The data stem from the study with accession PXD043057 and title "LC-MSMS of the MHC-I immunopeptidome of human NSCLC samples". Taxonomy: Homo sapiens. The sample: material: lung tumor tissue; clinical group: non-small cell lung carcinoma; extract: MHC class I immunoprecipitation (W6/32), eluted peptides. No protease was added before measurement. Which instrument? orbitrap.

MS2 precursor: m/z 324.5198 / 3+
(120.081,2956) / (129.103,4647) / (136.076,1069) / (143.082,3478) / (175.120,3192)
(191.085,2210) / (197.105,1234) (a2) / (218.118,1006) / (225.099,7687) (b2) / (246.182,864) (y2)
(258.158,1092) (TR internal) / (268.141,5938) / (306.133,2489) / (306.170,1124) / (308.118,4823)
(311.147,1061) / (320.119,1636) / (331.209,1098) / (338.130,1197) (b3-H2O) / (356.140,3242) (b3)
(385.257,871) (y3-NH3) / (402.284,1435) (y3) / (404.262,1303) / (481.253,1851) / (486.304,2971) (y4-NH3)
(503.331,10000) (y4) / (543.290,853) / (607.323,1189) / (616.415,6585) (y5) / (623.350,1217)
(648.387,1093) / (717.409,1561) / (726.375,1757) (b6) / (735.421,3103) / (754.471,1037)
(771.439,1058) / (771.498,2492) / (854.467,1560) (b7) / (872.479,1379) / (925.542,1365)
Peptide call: HSMITRKV
Confidence: confident, 99%
Modified residues: none; Elemental formula: C41H74N14O11S; Theoretical neutral mass: 970.5382 Da; Error: -0.7 ppm; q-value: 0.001; Protein: Protein-tyrosine sulfotransferase 2 (TPST2, O60704); Location: 190-197; Neutral mass: 970.538 Da